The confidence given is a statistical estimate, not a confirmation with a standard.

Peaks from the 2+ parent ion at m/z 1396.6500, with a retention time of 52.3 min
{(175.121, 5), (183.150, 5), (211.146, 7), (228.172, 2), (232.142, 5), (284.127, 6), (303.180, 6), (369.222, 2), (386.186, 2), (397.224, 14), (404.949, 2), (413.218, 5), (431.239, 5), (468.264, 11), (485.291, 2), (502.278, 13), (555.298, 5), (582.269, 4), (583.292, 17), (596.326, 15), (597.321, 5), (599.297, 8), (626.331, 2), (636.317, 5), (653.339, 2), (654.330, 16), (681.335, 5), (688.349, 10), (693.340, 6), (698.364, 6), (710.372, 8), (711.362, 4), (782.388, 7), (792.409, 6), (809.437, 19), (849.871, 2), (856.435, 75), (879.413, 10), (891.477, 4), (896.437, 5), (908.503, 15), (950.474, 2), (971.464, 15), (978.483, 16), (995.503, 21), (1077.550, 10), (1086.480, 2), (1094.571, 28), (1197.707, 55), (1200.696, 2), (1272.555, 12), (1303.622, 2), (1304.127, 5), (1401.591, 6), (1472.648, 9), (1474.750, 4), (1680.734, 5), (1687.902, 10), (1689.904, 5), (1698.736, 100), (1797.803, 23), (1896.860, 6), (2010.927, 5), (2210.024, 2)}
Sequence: GEPLWAQNVVPEAEGEDDPAGEAQAGR
Assignment confidence: 99%
PTMs: none | Molecular formula: C118H178N34O45 | Calculated mass: 2791.2685 Da | Precursor error: +6.1 ppm | Cleavages seen: 19 of 26 | Taxon: Homo sapiens | Measured neutral mass: 2791.285 Da | Residues the ladder does not order: G1-E2, L4-W5, P11-E12, G15-D17, P19-A20, G21-E22
Fragment assignments:
y1	175.121
y2	232.142
y3	303.180
y4	431.239
y5	502.278
y7	688.349
y9	856.435
y10	971.464
y13	1272.555
y14	1401.591
y15	1472.648
y17	1698.736
y17²⁺	849.871
y18	1797.803
y19	1896.860
y20	2010.927
y22	2210.024
y25²⁺	1303.622
b3	284.127
b5	583.292
b6	654.330
b7	782.388
b8	896.437
b9	995.503
b10	1094.571
y17-H2O	1680.734
b6-H2O	636.317
b8-NH3	879.413
b9-NH3	978.483
b10-NH3	1077.550
a5	555.298
a6	626.331
internal PL-CO	183.150
internal PL	211.146
internal WAQ	386.186
internal PLW	397.224
internal AQNV	413.218
internal PLWA	468.264
internal PLWAQ	596.326
internal PLWAQN	710.372
y25²⁺ isotope	1304.127

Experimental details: The sample was obtained from Homo sapiens. Peptides were generated by digestion with trypsin. Which fragmentation method? HCD.